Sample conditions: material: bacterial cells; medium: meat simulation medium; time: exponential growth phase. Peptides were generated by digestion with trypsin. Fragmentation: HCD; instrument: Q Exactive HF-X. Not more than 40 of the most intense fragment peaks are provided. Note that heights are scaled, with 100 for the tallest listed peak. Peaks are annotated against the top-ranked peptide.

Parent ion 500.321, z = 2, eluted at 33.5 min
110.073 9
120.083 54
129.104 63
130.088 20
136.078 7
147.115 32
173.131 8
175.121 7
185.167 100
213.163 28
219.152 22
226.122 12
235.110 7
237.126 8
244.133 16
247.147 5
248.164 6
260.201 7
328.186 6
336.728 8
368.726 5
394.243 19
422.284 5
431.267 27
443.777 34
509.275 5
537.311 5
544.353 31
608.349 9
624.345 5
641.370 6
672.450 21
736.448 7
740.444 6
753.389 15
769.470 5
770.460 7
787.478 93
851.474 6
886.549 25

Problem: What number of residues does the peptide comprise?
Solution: Length: 9 residues.

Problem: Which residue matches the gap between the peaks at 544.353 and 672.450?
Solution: The gap amounts to 128.097; the matching residue is lysine (K) at residue mass 128.095.

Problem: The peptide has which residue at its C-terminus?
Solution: K, lysine.

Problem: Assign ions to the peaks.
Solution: 147.115 = y(1) +K | 260.201 = y(2) +L | 431.267 = y(4) +GN | 544.353 = y(5) +I | 672.450 = y(6) +K | 336.728 = y(6) 2+ | 787.478 = y(7) +D | 394.243 = y(7) 2+ | 886.549 = y(8) +V | 443.777 = y(8) 2+ | 213.163 = b(2) +IV | 740.444 = b(7) | 129.104 = y(1)-H2O | 130.088 = y(1)-NH3 | 769.470 = y(7)-H2O | 185.167 = a(2) | 244.133 = internal-DK

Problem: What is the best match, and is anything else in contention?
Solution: IVDKIGNLK
Est. probability: 0.99

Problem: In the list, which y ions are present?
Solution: y1, y2, y4, y5, y6, y7 and y8.

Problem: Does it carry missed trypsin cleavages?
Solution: missed=1; after K4.

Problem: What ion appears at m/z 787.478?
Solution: The signal at m/z 787.478 corresponds to y(7), namely the last 7 residues (DKIGNLK), charge 1+.